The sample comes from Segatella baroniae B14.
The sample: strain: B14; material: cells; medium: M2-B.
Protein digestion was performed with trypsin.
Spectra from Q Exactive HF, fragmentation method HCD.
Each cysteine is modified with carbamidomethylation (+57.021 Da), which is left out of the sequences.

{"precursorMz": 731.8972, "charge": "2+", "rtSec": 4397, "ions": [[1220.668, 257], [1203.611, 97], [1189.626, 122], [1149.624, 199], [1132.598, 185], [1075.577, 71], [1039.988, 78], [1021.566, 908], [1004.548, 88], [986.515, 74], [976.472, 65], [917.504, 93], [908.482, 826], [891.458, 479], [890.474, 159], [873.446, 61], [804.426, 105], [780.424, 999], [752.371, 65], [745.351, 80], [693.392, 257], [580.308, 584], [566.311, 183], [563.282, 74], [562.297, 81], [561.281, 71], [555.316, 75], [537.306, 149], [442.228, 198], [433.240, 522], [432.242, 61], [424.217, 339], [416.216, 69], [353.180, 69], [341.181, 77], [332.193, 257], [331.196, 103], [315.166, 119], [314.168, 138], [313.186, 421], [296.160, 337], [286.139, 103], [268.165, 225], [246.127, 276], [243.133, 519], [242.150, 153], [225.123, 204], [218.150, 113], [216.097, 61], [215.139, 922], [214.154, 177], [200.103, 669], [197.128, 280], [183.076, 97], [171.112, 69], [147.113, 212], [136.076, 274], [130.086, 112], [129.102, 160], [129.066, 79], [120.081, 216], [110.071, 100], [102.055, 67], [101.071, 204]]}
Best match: ELAQLQSLFTNAK
Match probability: 0.99
Lower-ranked matches: -
Modified residues: none | Bonds covered: 11 of 12 | Protein match: adenosylhomocysteine nucleosidase (mtnN, D8DVQ8) | Taxon: Segatella baroniae | Precursor neutral mass: 1461.780 Da | Stretches of unproven order: E1-L2
Fragment annotation:
147.113  y1 +K
218.150  y2 +A
332.193  y3 +N
433.240  y4 +T
580.308  y5 +F
693.392  y6 +L
780.424  y7 +S
908.482  y8 +Q
1021.566  y9 +L
1149.624  y10 +Q
1220.668  y11 +A
243.133  b2 +EL
314.168  b3 +A
442.228  b4 +Q
555.316  b5 +L
129.102  y1-H2O
130.086  y1-NH3
315.166  y3-NH3
416.216  y4-NH3
562.297  y5-H2O
563.282  y5-NH3
890.474  y8-H2O
891.458  y8-NH3
1004.548  y9-NH3
1132.598  y10-NH3
566.311  y10-H2O²⁺
225.123  b2-H2O
296.160  b3-H2O
424.217  b4-H2O
537.306  b5-H2O
102.055  a1
215.139  a2
200.103  internal AQ
214.154  internal QL-CO
216.097  internal QS
242.150  internal QL
313.186  internal LAQ
101.071  immonium Q
120.081  immonium F